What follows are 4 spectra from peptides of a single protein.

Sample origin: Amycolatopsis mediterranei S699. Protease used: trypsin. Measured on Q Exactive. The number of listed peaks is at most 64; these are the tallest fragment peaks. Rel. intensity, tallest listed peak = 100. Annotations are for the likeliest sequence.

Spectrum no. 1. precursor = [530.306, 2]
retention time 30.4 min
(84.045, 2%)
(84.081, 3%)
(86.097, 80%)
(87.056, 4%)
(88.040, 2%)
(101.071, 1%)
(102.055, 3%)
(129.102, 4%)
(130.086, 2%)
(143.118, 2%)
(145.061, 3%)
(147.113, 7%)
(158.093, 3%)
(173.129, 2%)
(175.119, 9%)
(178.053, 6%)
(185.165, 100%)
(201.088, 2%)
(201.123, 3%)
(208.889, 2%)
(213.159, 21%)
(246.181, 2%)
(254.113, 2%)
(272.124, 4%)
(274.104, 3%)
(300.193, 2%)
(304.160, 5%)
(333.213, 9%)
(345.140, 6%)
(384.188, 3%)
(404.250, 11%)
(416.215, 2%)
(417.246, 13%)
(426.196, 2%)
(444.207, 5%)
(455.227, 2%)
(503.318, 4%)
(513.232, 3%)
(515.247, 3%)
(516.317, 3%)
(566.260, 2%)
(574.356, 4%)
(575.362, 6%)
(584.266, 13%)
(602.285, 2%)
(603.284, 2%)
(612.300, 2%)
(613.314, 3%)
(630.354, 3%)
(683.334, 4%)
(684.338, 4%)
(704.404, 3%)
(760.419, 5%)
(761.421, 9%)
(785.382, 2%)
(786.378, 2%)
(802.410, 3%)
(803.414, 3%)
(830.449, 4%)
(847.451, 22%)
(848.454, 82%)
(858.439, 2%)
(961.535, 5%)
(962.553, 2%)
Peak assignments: 147.113 = y1 +K | 246.181 = y2 +V | 333.213 = y3 +S | 404.250 = y4 +A | 503.318 = y5 +V | 574.356 = y6 +A | 760.419 = y8 +GE | 847.451 = y9 +S | 213.159 = b2 +VI | 300.193 = b3 +S | 129.102 = y1-H2O | 130.086 = y1-NH3 | 185.165 = a2 | 145.061 = internal SG | 173.129 = internal IS-CO | 201.088 = internal EA | 201.123 = internal IS | 274.104 = internal SGE | 345.140 = internal SGEA | 84.045 = immonium E-H2O | 84.081 = immonium K-NH3 | 86.097 = immonium L/I | 102.055 = immonium E
Best hit: VISGEAVASVK [secure, 99%]

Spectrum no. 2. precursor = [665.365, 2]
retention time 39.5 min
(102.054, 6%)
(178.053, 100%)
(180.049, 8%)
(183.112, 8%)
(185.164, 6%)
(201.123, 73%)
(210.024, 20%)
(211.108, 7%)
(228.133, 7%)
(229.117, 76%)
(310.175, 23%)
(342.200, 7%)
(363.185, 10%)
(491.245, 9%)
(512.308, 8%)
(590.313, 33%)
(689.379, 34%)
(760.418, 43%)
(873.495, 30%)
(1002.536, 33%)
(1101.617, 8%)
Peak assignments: 363.185 = y3 +TDK | 491.245 = y4 +Q | 590.313 = y5 +V | 689.379 = y6 +V | 760.418 = y7 +A | 873.495 = y8 +L | 1002.536 = y9 +E | 1101.617 = y10 +V | 229.117 = b2 +EV | 211.108 = b2-H2O | 310.175 = b3-H2O | 102.054 = a1 | 201.123 = a2 | 228.133 = internal VQ | 342.200 = internal VEL
Best hit: EVVELAVVQTDK [secure, 99%]

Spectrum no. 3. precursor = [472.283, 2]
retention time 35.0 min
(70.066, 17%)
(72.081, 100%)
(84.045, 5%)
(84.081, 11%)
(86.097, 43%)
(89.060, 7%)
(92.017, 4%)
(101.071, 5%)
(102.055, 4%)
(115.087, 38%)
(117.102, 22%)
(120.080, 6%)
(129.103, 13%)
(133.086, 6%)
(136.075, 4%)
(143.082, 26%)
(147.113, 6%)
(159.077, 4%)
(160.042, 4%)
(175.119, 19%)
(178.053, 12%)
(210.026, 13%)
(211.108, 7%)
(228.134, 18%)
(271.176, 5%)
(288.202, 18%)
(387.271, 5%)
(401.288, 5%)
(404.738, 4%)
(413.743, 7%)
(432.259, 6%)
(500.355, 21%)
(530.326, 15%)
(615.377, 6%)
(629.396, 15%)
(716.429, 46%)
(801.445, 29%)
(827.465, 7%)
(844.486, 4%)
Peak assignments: 175.119 = y1 +R | 288.202 = y2 +L | 387.271 = y3 +V | 500.355 = y4 +L | 615.377 = y5 +D | 716.429 = y6 +T | 844.486 = y7 +Q | 228.134 = b2 +VQ | 271.176 = y2-NH3 | 827.465 = y7-NH3 | 413.743 = y7-H2O++ | 211.108 = b2-NH3 | 72.081 = immonium V | 84.045 = immonium Q-NH3 | 86.097 = immonium L/I | 101.071 = immonium Q
Best hit: VQTDLVLR [secure, 99%]
Further peaks fit a co-eluting peptide: AAGDVELLR/2 at m/z 472.26, with 143.082 = b2 | 401.288 = y3 | 530.326 = y4 | 629.396 = y5 | 801.445 = y7

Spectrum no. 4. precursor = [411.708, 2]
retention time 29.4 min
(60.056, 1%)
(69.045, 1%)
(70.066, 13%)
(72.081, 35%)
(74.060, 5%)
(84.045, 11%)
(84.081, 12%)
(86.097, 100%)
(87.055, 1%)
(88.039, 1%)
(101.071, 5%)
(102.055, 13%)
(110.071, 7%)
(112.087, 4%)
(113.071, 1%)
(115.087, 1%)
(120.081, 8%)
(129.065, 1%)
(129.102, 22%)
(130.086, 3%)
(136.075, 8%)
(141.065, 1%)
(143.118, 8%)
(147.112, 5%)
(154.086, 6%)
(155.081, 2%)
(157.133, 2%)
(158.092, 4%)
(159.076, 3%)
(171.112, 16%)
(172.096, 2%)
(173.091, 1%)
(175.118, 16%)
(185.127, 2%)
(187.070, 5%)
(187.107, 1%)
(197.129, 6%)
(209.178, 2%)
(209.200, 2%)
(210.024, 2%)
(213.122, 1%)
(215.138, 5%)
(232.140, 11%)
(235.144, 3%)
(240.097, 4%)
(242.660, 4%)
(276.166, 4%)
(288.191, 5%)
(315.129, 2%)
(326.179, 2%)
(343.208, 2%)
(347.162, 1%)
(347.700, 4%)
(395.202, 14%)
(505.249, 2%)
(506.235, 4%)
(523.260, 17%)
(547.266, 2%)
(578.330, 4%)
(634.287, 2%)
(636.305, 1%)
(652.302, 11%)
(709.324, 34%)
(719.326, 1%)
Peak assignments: 175.118 = y1 +R | 232.140 = y2 +G | 395.202 = y3 +Y | 523.260 = y4 +Q | 652.302 = y5 +E | 709.324 = y6 +G | 171.112 = b2 +LG | 158.092 = y1-NH3 | 505.249 = y4-H2O | 506.235 = y4-NH3 | 634.287 = y5-H2O | 143.118 = a2 | 159.076 = internal GE-CO | 187.070 = internal GE | 315.129 = internal GEQ | 84.045 = immonium E-H2O | 86.097 = immonium L/I | 101.071 = immonium Q | 102.055 = immonium E | 112.087 = immonium R-NH3 | 136.075 = immonium Y
Best hit: LGEQYGR [secure, 99%]

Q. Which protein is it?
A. Trehalose-phosphatase/glycoside hydrolase (RAM_44495, A0A9R0UDW9).

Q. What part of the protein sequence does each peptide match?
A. EVVELAVVQTDK (174-185), VISGEAVASVK (362-372), VQTDLVLR (475-482), LGEQYGR (676-682).

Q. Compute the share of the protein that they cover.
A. That is 38 of 844 residues, so 5%.